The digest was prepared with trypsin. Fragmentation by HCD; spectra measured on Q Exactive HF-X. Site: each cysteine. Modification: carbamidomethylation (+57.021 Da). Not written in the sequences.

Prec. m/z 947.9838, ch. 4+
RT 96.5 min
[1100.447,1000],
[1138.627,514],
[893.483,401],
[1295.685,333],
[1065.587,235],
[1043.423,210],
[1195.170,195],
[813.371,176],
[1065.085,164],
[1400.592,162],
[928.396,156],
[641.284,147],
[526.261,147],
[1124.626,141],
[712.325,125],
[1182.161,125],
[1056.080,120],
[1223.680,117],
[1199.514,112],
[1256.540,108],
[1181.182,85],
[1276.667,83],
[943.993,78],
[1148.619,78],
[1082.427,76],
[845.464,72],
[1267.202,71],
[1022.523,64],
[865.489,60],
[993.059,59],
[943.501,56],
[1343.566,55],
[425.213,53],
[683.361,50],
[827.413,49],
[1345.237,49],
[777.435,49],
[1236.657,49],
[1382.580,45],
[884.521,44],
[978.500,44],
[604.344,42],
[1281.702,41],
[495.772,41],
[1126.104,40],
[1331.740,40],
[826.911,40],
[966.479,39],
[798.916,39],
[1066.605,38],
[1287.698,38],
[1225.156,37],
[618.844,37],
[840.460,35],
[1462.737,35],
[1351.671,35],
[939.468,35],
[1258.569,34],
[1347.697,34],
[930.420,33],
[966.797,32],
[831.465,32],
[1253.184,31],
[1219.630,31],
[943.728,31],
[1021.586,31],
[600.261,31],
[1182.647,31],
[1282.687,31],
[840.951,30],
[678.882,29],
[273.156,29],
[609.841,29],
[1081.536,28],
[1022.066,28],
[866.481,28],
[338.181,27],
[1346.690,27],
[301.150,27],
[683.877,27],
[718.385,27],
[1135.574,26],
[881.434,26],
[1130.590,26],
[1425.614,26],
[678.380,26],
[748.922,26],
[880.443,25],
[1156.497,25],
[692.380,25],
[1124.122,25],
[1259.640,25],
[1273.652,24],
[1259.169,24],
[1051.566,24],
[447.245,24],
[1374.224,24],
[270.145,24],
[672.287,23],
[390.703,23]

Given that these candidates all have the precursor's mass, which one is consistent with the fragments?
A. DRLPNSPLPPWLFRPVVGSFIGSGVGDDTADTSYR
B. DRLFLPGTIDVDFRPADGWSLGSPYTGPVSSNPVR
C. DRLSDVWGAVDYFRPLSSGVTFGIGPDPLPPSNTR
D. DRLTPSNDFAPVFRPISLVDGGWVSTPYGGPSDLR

Option A: DRLPNSPLPPWLFRPVVGSFIGSGVGDDTADTSYR. Matched b and y ions by option: 29 for A, 2 for B, 2 for C and 2 for D.

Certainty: secure, 99%
Identified fragments: 1100.447 y10+; 1138.627 b20++; 893.483 b8+; 1295.685 b24++; 1065.587 b19++ 13C; 1043.423 y9+; 1195.170 b21++; 813.371 y7+; 1065.085 b19++; 1400.592 y14+; 928.396 y8+; 641.284 y5+; 526.261 y4+; 712.325 y6+; 1056.080 b19-H2O++; 1223.680 b22++; 1199.514 y11+; 1256.540 y12+; 1082.427 y10-H2O+; 845.464 b14++; 865.489 a8+; 993.059 b17++; 1343.566 y13+; 425.213 y3+; 1345.237 b25++; 1382.580 y14-H2O+; 495.772 b9++; 1351.671 y25++; 943.728 precursor-NH3++++; 600.261 y11++; 338.181 y2+; 301.150 int. GSGV; 1135.574 y32+++; 447.245 b8++; 672.287 y13++; 390.703 b7++
Apparently also in the isolation window: SSIFDAGAGIM[Oxidation]LNPNFVK, 2+, precursor 948.98. Ions: 604.344 y5+; 718.385 y6+; 978.500 y8+; 1148.619 y10+; 1276.667 y12+; 1462.737 y14+